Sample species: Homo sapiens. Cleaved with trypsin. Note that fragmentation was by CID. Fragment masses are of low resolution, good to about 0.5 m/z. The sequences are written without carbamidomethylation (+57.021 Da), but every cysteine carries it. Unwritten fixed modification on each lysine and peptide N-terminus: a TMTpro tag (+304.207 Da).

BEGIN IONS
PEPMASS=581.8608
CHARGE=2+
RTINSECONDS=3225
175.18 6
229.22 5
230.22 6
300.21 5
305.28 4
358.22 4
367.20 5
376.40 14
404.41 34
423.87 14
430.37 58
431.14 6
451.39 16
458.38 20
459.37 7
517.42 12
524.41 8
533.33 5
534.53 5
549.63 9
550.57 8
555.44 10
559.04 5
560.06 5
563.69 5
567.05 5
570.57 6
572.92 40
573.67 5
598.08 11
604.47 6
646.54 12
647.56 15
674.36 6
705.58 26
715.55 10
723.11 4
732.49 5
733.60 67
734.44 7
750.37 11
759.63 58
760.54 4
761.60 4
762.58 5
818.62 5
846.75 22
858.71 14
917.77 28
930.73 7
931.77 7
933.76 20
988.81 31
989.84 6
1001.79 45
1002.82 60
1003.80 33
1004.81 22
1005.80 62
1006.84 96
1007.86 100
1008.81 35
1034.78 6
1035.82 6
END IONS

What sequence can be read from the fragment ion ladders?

The 2+ precursor ion, m/z 581.8608, has neutral mass 1161.707 Da.

Reading the y ions from the C-terminus, with water plus a proton (19.018) as the start:
y1 175.18: +156.16 = R
y ion 430.37: +255.19 = maybe R + V; order not shown
y ion 646.54: +216.17 = maybe D + T, or E + S; order not shown
y ion 759.63: +113.09 = L/I
Interval from the last y ion to the full peptide (MH+): 403.08 = V with the terminal +304.21

b ladder from the N-terminus, baseline proton = 1.007:
b1 404.41: +403.40 = V with the terminal +304.21
b2 517.42: +113.01 = L/I
b3 604.47: +87.05 = S
b4 733.60: +129.13 = E
b5 846.75: +113.15 = L/I
b6 917.77: +71.02 = A
b7 988.81: +71.04 = A
From the final b ion to the whole peptide (MH+ minus water): 155.89 = R

Record: peptide VLSELAAR, matched; mass 1161.704 Da, calculated. Caveat: nothing in these steps tells L from I.

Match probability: 0.99
Ion assignments: {"b4": 733.60, "y7": 759.63, "y4": 430.37, "prec-H2O(2+)": 572.92, "b1": 404.41, "b7": 988.81, "b6": 917.77, "a4": 705.58, "b5": 846.75, "a1": 376.40, "b2": 517.42, "y6": 646.54, "b4-H2O": 715.55, "b4 M+1": 734.44, "y1": 175.18, "b7 M+1": 989.84, "b3": 604.47, "y2-NH3": 229.22, "y7 M+1": 760.54}